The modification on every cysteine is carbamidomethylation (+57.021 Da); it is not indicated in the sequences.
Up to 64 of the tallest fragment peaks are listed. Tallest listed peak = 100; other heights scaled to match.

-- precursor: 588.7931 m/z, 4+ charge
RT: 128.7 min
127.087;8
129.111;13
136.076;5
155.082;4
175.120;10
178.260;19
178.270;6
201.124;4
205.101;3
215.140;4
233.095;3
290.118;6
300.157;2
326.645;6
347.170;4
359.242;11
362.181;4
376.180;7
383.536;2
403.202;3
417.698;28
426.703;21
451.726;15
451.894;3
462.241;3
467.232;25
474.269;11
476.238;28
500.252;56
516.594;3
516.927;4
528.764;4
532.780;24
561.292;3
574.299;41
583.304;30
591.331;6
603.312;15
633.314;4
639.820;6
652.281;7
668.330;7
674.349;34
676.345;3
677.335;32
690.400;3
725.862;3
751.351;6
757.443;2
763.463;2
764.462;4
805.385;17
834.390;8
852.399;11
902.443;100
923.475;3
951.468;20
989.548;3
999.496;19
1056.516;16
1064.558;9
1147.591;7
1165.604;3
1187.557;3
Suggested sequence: DRHGGEVTVLTMGPPMAEDALR, high
Modifications: none | Monoisotopic mass: 2351.1362 Da | Precursor error: +3.0 ppm | Share of listed intensity explained: 89% | Protein: Protein FixA (RHE_PD00224, Q8KIN8) | Residues: 50-71 | Organism: Rhizobium etli | Observed mass: 2351.143 Da
Fragment matches: 902.44 = y8 | 500.25 = y9++ | 574.30 = b11-H2O++ | 674.35 = y6 | 677.34 = b13++ | 583.30 = b11++ | 417.70 = b8-H2O++ | 476.24 = b9++ | 467.23 = b9-H2O++ | 532.78 = b10++ | 426.70 = b8++ | 951.47 = b9 | 999.50 = y9 | 805.39 = y7 | 1056.52 = y10 | 603.31 = y5 | 451.73 = y8++ | 474.27 = y4 | 852.40 = b8 | 359.24 = y3 | 175.12 = y1 | 1064.56 = b10 | 834.39 = b8-H2O | 127.09 = int GP-CO | 376.18 = b7++ | 652.28 = b6 | 668.33 = b13-H2O++ | 1147.59 = b11-H2O | 326.65 = b6++ | 751.35 = b7 | 290.12 = int TMG | 639.82 = b12-H2O++ | 528.76 = y10++ | 155.08 = int GP | 516.93 = b15+++ isotope | 215.14 = int LT | 201.12 = int VT | 725.86 = b14++ | 1165.60 = b11 | 403.20 = y7++ | 923.48 = a9 | 205.10 = b3++ | 1187.56 = y11 | 233.10 = int TM | 516.59 = b15+++ | 451.89 = b13+++ | 300.16 = int DAL

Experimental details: This one is from Rhizobium etli CFN 42. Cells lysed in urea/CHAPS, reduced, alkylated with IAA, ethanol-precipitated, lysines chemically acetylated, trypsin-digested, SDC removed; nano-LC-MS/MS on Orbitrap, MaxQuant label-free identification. Sample details: strain: CFN42; material: bacteroids from root nodules; setting: symbiosis with Phaseolus vulgaris; time: 18 days post-inoculation. Proteolysis: trypsin. The peptide ions were fragmented by HCD; the mass spectrometer was LTQ.